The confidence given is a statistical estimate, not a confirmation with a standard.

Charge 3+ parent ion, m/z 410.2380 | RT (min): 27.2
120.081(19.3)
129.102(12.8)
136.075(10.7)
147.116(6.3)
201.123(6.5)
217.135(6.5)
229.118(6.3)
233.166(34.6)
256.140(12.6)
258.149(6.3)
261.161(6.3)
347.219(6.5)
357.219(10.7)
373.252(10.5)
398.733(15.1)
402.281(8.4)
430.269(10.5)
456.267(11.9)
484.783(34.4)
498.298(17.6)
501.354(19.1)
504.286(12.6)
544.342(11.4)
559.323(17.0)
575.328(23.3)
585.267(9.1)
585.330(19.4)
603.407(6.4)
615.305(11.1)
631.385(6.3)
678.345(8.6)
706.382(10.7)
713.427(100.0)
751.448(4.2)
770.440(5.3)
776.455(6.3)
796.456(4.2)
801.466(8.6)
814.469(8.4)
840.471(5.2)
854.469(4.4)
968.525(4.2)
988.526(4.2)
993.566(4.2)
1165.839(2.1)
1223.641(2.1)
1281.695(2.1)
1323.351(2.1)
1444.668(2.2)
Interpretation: FIGPTPDVVRK - very strong, 99%
PTMs: none
Chemical formula: C57H93N15O15
Calculated mass: 1227.6976 Da
Precursor error: -4.4 ppm
Intensity explained: 50%
Bond coverage: 7 of 10
Precursor neutral mass: 1227.692 Da
Fragment assignments: Imm-F = 120.081, y1-H2O = 129.102, y1 = 147.116, a2 = 233.166, b2 = 261.161, y6++ = 357.219, y7-H2O++ = 398.733, y3 = 402.281, y8++ = 456.267, y9++ = 484.783, y4 = 501.354, y6 = 713.427, y7-H2O = 796.456, y7 = 814.469

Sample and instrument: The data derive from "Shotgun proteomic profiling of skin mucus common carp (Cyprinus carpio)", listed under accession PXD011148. The sample was prepared from Cyprinus carpio. The study examines how common carp skin mucus proteins change after exposure to the ciliate parasite Ichthyophthirius multifiliis. Fish were exposed by cohabitation with naturally infected gourami, and their skin mucus was sampled at 1 and 9 days post-exposure, alongside non-exposed controls (3 fish per group). Experimental condition: material: skin mucus; treatment: Ichthyophthirius multifiliis exposure by cohabitation; time: 1 day post-exposure; group: exposed 1 day. The protease here was trypsin. Run on TripleTOF 5600.